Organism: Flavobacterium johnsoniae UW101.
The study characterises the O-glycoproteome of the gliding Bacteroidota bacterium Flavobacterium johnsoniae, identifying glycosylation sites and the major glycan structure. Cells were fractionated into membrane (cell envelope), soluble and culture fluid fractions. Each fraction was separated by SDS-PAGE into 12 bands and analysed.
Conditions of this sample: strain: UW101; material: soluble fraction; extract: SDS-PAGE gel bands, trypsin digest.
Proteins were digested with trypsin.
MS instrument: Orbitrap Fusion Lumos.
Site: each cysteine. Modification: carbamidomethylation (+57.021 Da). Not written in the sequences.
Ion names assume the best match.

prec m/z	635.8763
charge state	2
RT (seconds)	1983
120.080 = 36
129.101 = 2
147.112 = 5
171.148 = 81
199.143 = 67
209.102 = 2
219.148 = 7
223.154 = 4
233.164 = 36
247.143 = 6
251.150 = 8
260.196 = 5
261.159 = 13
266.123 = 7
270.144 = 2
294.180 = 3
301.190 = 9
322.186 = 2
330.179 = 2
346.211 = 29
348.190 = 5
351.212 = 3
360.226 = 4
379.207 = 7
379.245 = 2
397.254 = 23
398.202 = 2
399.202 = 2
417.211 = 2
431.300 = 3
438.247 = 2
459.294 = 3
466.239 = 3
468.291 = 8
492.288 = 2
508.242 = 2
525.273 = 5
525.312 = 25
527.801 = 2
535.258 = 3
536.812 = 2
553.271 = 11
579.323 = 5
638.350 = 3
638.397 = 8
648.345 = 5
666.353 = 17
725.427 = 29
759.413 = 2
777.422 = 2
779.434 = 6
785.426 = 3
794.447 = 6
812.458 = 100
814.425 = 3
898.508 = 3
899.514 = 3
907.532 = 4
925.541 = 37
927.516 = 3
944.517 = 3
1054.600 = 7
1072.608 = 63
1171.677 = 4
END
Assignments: y1+ = 147.112, y2+ = 260.196, y3+ = 397.254, y4+ = 468.291, y5+ = 525.312, y6+ = 638.397, y7+ = 725.427, y8+ = 812.458, y9+ = 925.541, y10+ = 1072.608, y10++ = 536.812, y11+ = 1171.677, b2+ = 199.143, b3+ = 346.211, b4+ = 459.294, y1-H2O+ = 129.101, y3-H2O+ = 379.245, y8-H2O+ = 794.447, y9-H2O+ = 907.532, y10-H2O+ = 1054.600, y10-H2O++ = 527.801, a2+ = 171.148, a4+ = 431.300, internal-AH = 209.102, internal-VF-CO = 219.148, internal-HL-CO = 223.154, internal-FL-CO = 233.164, internal-VF = 247.143, internal-HL = 251.150, internal-FL = 261.159, internal-GAH = 266.123, internal-AHL = 322.186, internal-FLS-H2O = 330.179, internal-FLS = 348.190, internal-VFL = 360.226, internal-IGAH = 379.207, imm F = 120.080
Assignment: VVFLSSIGAHLK, probability 0.99
Modifications: none
Molecular formula: C60H99N15O15
Calculated mass: 1269.7445 Da
Explained intensity: 86%
Bonds covered: 11 of 11
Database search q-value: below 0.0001
Protein: NmrA family protein (Fjoh_4691, A5FAS2)
Protein's organism: Flavobacterium johnsoniae
Observed mass: 1269.738 Da
Order taken from the database: none